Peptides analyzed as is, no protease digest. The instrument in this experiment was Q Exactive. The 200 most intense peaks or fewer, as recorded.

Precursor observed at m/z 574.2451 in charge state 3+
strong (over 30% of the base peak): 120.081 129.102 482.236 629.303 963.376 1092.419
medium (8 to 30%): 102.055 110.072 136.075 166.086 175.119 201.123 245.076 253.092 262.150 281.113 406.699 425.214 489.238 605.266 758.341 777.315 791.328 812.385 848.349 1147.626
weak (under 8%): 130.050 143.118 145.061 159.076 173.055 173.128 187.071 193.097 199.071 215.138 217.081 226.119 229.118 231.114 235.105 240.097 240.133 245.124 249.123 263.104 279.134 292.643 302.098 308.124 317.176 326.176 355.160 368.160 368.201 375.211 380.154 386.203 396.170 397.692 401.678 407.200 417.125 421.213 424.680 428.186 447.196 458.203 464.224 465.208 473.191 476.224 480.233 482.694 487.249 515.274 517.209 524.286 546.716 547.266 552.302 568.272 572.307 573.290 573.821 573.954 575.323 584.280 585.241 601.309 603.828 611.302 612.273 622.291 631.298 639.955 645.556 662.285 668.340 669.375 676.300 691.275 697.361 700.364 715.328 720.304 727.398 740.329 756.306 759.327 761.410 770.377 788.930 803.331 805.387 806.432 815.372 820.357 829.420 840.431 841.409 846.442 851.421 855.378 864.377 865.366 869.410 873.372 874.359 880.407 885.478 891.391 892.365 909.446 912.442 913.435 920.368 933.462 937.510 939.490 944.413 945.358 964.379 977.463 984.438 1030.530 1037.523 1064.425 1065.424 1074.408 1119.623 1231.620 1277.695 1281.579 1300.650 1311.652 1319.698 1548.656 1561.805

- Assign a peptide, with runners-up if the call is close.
  * GDFRADDADEFGYSR, 0.99

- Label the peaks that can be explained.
  102.055 [Imm-E], 120.081 [Imm-F], 136.075 [Imm-Y], 145.061 [a2], 159.076 [int. AD-CO], 173.055 [b2], 175.119 [y1], 187.071 [int. AD], 217.081 [int. DE-CO], 235.105 [int. DF-CO], 245.076 [int. DE], 245.124 [y2-NH3], 262.150 [y2], 263.104 [int. DF], 302.098 [int. ADD], 308.124 [int. GYS], 368.160 [int. FGY], 375.211 [int. FRA], 380.154 [b7-H2O 2+], 407.200 [y3-H2O], 417.125 [int. DDAD], 424.680 [b8 2+], 425.214 [y3], 428.186 [y7-H2O 2+], 464.224 [y4-H2O], 465.208 [y4-NH3], 473.191 [b9-H2O 2+], 476.224 [b4], 482.236 [y4], 546.716 [b10 2+], 547.266 [b5], 612.273 [y5-NH3], 629.303 [y5], 662.285 [b6], 740.329 [y6-H2O], 758.341 [y6], 777.315 [b7], 820.357 [a8], 848.349 [b8], 873.372 [y7], 944.413 [y8], 945.358 [b9-H2O], 963.376 [b9], 964.379 [b9 13C], 1064.425 [a10], 1065.424 [a10 13C], 1074.408 [b10-H2O], 1092.419 [b10], 1548.656 [y13]

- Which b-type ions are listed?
  b2, b4, b5, b6, b7, b8, b9 and b10.

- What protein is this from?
  Staphylococcal nuclease domain-containing protein 1 (Snd1, Q78PY7), residues 896 to 910.

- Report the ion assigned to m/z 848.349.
  It is b8 at m/z 848.349: the first 8 residues (GDFRADDA), charge 1+.